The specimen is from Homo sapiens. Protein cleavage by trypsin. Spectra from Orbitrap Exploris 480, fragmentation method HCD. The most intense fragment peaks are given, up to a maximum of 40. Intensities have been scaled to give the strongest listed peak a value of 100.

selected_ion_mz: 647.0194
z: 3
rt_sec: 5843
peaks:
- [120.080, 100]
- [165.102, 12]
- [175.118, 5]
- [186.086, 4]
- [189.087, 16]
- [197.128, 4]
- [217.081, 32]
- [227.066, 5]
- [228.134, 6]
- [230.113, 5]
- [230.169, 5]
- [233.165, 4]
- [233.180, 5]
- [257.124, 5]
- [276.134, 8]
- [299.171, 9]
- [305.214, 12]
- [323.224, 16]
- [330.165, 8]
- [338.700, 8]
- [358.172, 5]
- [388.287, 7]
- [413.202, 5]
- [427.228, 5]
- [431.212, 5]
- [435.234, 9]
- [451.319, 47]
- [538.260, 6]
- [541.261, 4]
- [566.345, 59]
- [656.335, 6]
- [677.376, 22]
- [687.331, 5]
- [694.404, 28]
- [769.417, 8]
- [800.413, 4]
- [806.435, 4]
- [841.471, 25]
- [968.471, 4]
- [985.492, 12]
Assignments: 451.319 is y1 | 566.345 is y2 | 694.404 is y3 | 841.471 is y4 | 217.081 is b2 | 330.165 is b3 | 431.212 is b4 | 687.331 is b6 | 800.413 is b7 | 985.492 is b9 | 677.376 is y3-NH3 | 338.700 is y3-H2O(2+) | 413.202 is b4-H2O | 541.261 is b5-H2O | 968.471 is b9-NH3 | 189.087 is a2 | 186.086 is internal NA | 228.134 is internal LN | 230.113 is internal TQ | 257.124 is internal QQ | 276.134 is internal FQ | 299.171 is internal LNA | 358.172 is internal TQQ | 427.228 is internal QLNA | 120.080 is immonium F | 305.214 is tag ion
Putative peptide: SELTQQLNALFQDK(tmtpro) - 99%
Modified residues: a TMTpro tag on K14; Elemental formula: C79[13C]7H140N20[15N]2O28; Precursor error: -1.0 ppm; Explained intensity: 82%; Bond coverage: 10 of 13; From protein: Apolipoprotein A-IV (APOA4, P06727); Protein's organism: Homo sapiens; Measured neutral mass: 1938.036 Da